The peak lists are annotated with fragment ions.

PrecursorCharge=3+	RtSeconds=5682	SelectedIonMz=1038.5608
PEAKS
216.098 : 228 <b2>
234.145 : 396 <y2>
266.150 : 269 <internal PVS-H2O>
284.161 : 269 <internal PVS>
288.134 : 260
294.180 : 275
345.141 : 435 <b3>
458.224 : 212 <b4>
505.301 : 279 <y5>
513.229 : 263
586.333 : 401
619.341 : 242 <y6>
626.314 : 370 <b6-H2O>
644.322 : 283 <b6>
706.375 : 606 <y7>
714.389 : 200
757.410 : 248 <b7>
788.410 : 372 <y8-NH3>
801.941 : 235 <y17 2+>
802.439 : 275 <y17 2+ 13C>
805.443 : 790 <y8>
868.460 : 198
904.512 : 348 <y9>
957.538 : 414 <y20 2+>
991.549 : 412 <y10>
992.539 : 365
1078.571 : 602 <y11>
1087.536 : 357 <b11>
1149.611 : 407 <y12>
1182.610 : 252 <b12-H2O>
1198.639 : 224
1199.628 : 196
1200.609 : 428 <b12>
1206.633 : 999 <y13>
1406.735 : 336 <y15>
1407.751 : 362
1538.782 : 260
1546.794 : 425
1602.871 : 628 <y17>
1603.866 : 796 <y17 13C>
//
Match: TNEISVIQ[Deamidated]SGGIPTLPVSLGASSVVSNGTISK
Estimated confidence: 50%
Lower-ranked matches: TNEISVIQSGGIPTLPVSLGASSVVSNGTISK via the M+1 peak (45%)
Deamidation and a 13C precursor both add about 1 Da.
Protein's organism: Mus musculus
Precursor neutral mass: 3112.661 Da

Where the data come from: The origin of the sample is Mus musculus. Conditions of this sample: material: nuclear extract; extract: GFP-trap immunoprecipitate. Protein digestion was performed with trypsin. The measurements used Q Exactive HF-X as the mass spectrometer and HCD for fragmentation.